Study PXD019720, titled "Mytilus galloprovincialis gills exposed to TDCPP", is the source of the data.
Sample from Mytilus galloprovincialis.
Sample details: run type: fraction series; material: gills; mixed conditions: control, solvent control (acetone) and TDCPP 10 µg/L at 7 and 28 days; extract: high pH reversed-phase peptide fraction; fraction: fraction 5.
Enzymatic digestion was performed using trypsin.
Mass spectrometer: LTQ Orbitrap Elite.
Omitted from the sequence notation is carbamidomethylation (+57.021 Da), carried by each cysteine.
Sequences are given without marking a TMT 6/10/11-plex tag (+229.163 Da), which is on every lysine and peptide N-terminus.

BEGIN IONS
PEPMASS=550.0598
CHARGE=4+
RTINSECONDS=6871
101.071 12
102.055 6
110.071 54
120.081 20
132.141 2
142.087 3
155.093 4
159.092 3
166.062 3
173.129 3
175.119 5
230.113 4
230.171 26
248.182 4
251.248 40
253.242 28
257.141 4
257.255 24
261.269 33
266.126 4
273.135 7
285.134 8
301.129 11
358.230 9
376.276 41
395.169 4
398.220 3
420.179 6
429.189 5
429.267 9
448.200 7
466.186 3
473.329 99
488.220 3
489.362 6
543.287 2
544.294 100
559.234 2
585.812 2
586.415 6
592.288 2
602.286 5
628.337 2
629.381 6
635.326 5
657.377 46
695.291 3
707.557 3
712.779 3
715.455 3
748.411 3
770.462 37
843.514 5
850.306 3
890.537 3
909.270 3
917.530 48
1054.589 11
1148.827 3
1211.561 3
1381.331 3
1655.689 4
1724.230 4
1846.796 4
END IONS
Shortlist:
1. QADIIFHYHQELPK - 0.99
Formula: C97[13C]8H159N23[15N]2O26
Monoisotopic mass: 2196.2097 Da
Bond coverage: 12 of 13
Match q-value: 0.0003
Source protein: Myosin VII (MGAL_10B076755, A0A8B6H951)
Neutral mass: 2196.210 Da
Order not shown by the fragments: Y8-H9
Peak labels:
101.07: imm(Q)
102.06: imm(E)
110.07: imm(H)
120.08: imm(F)
230.17: tag ion
257.14: int. FH-CO
266.13: int. HQ
273.14: int. HY-CO
285.13: int. FH
301.13: int. HY
358.23: b1
376.28: y1
395.17: int. HQE
398.22: int. IFH
429.19: int. YHQ
429.27: b2
448.20: int. FHY
473.33: y2
544.29: b3
586.42: y3
629.38: a4
657.38: b4
715.46: y4
770.46: b5
843.51: y5
917.53: b6
1054.59: b7